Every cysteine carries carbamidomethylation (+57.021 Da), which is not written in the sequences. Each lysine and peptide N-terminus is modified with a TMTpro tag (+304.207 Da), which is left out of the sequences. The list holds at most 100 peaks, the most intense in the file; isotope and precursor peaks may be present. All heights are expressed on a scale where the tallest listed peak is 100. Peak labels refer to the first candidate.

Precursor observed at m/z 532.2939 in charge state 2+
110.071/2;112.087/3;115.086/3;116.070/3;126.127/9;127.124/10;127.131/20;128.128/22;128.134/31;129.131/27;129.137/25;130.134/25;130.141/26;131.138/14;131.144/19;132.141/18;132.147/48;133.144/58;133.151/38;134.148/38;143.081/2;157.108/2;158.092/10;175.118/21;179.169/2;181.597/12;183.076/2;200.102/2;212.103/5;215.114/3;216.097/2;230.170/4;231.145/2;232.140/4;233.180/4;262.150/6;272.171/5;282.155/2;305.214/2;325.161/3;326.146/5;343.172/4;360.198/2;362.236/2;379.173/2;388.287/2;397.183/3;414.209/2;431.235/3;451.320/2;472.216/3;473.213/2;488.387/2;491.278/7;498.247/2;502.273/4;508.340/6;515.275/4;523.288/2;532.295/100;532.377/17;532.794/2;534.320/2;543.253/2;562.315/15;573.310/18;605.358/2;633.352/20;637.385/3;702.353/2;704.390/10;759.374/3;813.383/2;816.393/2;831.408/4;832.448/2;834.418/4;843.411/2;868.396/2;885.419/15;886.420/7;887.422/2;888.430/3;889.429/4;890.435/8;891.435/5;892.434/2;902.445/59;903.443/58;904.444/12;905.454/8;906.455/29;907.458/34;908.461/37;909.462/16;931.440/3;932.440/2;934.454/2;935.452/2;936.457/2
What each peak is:
y1 +R 175.118
y2 +G 232.140
y3 +Q 360.198
y4 +A 431.235
y5 +A 502.273
y6 +A 573.310
y7 +E 702.353
b1 +G 362.236
b2 +E 491.278
b3 +A 562.315
b4 +A 633.352
b5 +A 704.390
b6 +Q 832.448
y1-H2O 157.108
y1-NH3 158.092
y2-NH3 215.114
y3-NH3 343.172
y4-NH3 414.209
a3 534.320
a4 605.358
precursor-H2O^2 523.288
precursor^2 532.295
R-NH3 immonium 112.087
whole tag 305.214
tag reporter 126.127
tag reporter 127.124
tag reporter 127.131
tag reporter 128.128
tag reporter 128.134
tag reporter 129.131
tag reporter 129.137
tag reporter 130.134
tag reporter 130.141
tag reporter 131.138
tag reporter 131.144
tag reporter 132.141
tag reporter 132.147
tag reporter 133.144
tag reporter 133.151
tag reporter 134.148
precursor^2 iso1 532.794
Best match: GEAAAQGR (99%)
Modifications: only the fixed ones | Chemical formula: C37[13C]7H75N13[15N]2O15 | Error: -1.0 ppm | Intensity explained: 60% | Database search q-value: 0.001 | Protein match: Glutaminase liver isoform, mitochondrial (Gls2, Q571F8) | Location: 41-48 | Taxon: Mus musculus | Order taken from the database: none

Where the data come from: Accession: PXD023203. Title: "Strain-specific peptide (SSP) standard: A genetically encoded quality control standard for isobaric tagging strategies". Sample organism: Mus musculus. Sample details: material: liver; mixed channels: liver from 8 mouse strains (129S1/SvImJ, A/J, C57BL/6J, CAST/EiJ, NOD/ShiLtJ, NZO/HlLtJ, PWK/PhJ, WSB/EiJ). Protease for the digest: trypsin. Precursors were fragmented using HCD; instrument: Orbitrap Eclipse.